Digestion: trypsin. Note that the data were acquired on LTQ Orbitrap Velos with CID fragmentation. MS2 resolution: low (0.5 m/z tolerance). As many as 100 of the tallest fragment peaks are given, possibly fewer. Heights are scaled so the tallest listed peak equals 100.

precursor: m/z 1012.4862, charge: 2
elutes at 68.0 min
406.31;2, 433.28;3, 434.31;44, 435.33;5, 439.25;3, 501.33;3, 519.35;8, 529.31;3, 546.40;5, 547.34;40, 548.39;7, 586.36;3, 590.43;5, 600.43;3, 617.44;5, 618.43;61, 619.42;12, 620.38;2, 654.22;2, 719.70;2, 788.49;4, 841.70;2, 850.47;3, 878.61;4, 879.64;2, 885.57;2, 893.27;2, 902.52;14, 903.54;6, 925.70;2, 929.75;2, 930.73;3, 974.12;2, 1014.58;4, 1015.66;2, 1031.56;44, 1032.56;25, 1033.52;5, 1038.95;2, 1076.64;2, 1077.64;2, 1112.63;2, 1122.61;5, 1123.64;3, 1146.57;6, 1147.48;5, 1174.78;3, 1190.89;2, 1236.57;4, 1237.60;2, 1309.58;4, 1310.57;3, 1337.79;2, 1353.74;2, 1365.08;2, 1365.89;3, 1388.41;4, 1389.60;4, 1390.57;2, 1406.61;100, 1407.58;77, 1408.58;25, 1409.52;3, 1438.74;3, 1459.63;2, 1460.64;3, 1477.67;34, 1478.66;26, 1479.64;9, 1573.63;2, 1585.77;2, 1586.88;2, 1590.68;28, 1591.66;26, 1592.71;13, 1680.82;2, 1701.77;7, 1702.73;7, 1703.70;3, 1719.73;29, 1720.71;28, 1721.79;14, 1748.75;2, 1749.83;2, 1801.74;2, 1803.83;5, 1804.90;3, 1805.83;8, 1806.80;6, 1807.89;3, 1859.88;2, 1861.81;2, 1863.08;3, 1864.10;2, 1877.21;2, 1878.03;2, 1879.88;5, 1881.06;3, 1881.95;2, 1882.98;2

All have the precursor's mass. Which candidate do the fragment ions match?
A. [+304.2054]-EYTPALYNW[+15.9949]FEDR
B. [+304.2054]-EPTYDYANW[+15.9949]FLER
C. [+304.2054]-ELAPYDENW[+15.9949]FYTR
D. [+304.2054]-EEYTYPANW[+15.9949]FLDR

Answer: C

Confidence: probable, 90%
Fragment ions: 406.31 (a1), 434.31 (b1), 435.33 (b1+i), 439.25 (y3), 519.35 (a2), 529.31 (b2-H2O), 547.34 (b2), 548.39 (b2+i), 586.36 (y4), 590.43 (a3), 600.43 (b3-H2O), 618.43 (b3), 619.42 (b3+i), 788.49 (y5), 850.47 (a5), 878.61 (b5), 879.64 (b5+i), 902.52 (y6), 903.54 (y6+i), 1014.58 (y7-NH3), 1015.66 (y7-NH3+i), 1031.56 (y7), 1032.56 (y7+i), 1122.61 (b7), 1123.64 (b7+i), 1146.57 (y8), 1147.48 (y8+i), 1236.57 (b8), 1237.60 (b8+i), 1309.58 (y9), 1310.57 (y9+i), 1389.60 (y10-NH3), 1390.57 (y10-NH3+i), 1406.61 (y10), 1407.58 (y10+i), 1438.74 (b9), 1460.64 (y11-NH3), 1477.67 (y11), 1478.66 (y11+i), 1585.77 (b10), 1586.88 (b10+i), 1590.68 (y12), 1591.66 (y12+i)